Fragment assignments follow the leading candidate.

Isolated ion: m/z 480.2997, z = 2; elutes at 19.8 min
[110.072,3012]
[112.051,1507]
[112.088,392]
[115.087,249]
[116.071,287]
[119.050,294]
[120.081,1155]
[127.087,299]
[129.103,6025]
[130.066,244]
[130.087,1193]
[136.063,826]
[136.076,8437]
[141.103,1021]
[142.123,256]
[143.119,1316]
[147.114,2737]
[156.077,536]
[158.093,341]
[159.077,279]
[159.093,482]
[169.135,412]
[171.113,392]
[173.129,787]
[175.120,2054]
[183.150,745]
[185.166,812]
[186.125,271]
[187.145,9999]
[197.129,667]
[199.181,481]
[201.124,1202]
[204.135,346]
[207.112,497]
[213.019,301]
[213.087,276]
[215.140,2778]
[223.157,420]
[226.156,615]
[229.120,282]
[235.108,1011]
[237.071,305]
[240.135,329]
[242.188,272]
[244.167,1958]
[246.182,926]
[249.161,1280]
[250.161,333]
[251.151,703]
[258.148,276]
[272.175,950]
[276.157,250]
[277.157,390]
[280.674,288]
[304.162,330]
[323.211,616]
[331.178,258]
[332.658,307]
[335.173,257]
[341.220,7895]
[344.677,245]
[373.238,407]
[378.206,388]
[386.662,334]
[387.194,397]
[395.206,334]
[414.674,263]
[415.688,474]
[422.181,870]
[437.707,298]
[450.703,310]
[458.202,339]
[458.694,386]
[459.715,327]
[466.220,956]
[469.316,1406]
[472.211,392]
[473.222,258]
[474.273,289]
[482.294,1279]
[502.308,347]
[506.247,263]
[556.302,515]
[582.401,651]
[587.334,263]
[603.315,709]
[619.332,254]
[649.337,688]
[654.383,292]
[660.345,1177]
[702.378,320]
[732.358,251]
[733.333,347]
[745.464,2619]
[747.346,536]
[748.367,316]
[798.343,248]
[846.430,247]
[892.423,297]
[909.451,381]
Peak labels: y1-H2O = 129.103; y1-NH3 = 130.087; imm(Y) = 136.076; y1 = 147.114; a2 = 187.145; b2-H2O = 197.129; b2 = 215.140; y2-H2O = 226.156; int. IK = 242.188; y2 = 244.167; int. LY-CO = 249.161; int. LY = 277.157; y3-H2O = 323.211; y3 = 341.220; y6++ = 373.238; b3 = 378.206; y4 = 469.316; int. YIKP = 502.308; y5 = 582.401; y6 = 745.464
Best candidate: TLYIKPPK
Probability: 0.99
Modifications: none | Formula: C47H78N10O11 | Calculated monoisotopic mass: 958.5852 Da | Precursor mass error: -0.3 ppm | Bonds covered: 6 of 7 | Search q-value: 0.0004 | Measured neutral mass: 958.585 Da | Stretches of unproven order: T1-L2

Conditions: The proteins had been digested by trypsin. Peptide fragmentation: HCD.